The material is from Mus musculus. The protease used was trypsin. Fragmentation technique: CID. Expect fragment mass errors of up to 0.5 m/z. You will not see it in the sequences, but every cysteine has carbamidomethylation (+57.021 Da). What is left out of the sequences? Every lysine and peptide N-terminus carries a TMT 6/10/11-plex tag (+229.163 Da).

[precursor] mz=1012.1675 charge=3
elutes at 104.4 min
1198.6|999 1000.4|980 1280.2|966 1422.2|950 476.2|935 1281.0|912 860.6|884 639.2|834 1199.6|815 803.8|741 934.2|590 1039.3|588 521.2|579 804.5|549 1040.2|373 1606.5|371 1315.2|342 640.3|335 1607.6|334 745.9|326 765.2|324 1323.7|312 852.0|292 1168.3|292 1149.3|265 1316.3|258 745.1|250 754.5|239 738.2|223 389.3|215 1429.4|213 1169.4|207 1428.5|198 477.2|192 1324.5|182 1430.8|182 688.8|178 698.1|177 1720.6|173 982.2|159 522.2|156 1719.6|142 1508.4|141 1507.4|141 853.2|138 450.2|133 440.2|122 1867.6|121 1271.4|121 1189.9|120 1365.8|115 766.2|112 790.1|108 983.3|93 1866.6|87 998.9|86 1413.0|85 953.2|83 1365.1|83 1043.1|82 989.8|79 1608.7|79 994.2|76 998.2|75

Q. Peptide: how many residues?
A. The peptide is 25 residues long.

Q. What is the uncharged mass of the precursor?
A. 3033.481 Da, the result of (m/z minus 1.00728) times 3.

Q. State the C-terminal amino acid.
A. It is arginine (R).

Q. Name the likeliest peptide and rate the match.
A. GYAPFSPDENSLVLFEGDEVYSTIR
Match confidence: 99%

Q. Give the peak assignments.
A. 389.3: y3; 450.2: b2; 476.2: y4; 477.2: y4 13C; 521.2: b3; 522.2: b3 13C; 639.2: y5; 640.3: y5 13C; 738.2: y6; 745.1: b12-H2O²⁺; 754.5: b12²⁺; 765.2: b5; 766.2: b5 13C; 803.8: b13²⁺; 852.0: b6; 853.2: b6 13C; 860.6: b14²⁺; 934.2: b15²⁺; 982.2: y8; 983.3: y8 13C; 998.9: b16²⁺; 1039.3: y9; 1040.2: y9 13C; 1043.1: y18²⁺; 1149.3: b19²⁺; 1168.3: y10; 1169.4: y10 13C; 1198.6: b20²⁺; 1280.2: b21²⁺; 1315.2: y11; 1316.3: y11 13C; 1323.7: b22²⁺; 1365.1: b23-H2O²⁺; 1428.5: y12; 1429.4: y12 13C; 1430.8: b24²⁺; 1507.4: b12; 1508.4: b12 13C; 1606.5: b13; 1607.6: b13 13C; 1719.6: b14; 1720.6: b14 13C; 1866.6: b15; 1867.6: b15 13C

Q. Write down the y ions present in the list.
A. y3, y4, y5, y6, y8, y9, y10, y11, y12 and y18.